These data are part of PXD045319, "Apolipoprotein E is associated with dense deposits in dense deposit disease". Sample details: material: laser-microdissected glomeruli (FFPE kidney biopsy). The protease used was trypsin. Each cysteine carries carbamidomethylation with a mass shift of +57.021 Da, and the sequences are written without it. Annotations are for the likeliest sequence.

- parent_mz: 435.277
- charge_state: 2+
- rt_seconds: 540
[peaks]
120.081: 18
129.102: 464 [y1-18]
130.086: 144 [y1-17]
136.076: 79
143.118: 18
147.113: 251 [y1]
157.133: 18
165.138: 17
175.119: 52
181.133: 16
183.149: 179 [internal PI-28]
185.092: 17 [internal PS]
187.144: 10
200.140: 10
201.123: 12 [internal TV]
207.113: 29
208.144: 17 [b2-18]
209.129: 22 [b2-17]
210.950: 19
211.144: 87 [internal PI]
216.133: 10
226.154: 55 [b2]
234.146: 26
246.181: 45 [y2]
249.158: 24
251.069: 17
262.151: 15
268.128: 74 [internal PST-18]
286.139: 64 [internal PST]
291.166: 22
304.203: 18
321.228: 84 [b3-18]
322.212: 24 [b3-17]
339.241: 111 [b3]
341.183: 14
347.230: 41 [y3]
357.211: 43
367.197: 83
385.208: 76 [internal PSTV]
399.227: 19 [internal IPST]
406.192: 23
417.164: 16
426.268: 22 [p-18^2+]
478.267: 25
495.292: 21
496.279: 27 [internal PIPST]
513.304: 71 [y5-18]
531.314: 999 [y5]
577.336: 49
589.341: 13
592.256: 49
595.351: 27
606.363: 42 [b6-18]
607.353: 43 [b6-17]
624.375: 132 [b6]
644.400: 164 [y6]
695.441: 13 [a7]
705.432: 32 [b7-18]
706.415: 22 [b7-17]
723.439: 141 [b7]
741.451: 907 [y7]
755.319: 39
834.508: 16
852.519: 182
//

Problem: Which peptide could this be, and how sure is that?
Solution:
1. KPIPSTVK (0.99)

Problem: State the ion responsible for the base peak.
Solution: m/z 531.314 is assigned as y5, that is, the last 5 residues (PSTVK), charge 1+.